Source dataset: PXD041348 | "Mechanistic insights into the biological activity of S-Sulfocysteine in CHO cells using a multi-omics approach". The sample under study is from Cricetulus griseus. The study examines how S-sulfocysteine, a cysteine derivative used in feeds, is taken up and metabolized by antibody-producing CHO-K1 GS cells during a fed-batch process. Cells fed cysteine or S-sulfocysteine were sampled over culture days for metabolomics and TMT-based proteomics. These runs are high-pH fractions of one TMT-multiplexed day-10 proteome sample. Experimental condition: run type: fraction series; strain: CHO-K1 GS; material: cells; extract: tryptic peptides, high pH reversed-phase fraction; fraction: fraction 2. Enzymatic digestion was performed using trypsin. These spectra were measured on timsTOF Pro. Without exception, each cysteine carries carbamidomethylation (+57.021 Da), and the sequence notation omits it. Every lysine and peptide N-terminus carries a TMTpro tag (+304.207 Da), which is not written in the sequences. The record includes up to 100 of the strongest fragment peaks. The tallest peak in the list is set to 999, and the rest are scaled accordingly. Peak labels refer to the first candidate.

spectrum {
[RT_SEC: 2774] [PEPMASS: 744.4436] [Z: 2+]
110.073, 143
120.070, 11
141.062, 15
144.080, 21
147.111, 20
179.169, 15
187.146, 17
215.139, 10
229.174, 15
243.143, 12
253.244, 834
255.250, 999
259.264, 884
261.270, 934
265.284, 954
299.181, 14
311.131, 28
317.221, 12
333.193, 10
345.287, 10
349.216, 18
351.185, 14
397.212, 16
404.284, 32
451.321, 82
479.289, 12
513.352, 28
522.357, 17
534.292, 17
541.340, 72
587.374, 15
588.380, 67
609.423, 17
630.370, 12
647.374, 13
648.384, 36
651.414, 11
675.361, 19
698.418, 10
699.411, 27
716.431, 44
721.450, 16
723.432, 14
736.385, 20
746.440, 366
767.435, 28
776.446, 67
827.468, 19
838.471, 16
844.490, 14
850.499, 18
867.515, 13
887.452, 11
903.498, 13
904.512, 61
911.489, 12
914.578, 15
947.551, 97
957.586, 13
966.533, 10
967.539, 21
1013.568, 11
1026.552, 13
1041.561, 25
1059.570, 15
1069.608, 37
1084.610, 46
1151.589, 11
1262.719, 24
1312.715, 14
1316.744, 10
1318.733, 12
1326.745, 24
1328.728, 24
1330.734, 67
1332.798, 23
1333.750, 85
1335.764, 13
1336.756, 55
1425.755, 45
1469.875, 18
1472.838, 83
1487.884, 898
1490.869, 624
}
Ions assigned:
mz,ion
110.073,H immonium
404.284,b1
451.321,y1
513.352,a2
522.357,y2
534.292,y7-17(2+)
541.340,b2
721.450,y4
767.435,b4
838.471,b5
850.499,y5
947.551,y6
966.533,b6
1084.610,y7
1487.884,precursor
Potential peptides: {"VHPEAQAK": 0.90}
Modifications: only the fixed ones | Formula: C54[13C]14H112N14[15N]4O18 | Monoisotopic mass: 1486.8753 Da | Precursor error: -1.8 ppm | Share of listed intensity explained: 18% | Measured neutral mass: 1486.873 Da | Residues the ladder does not order: none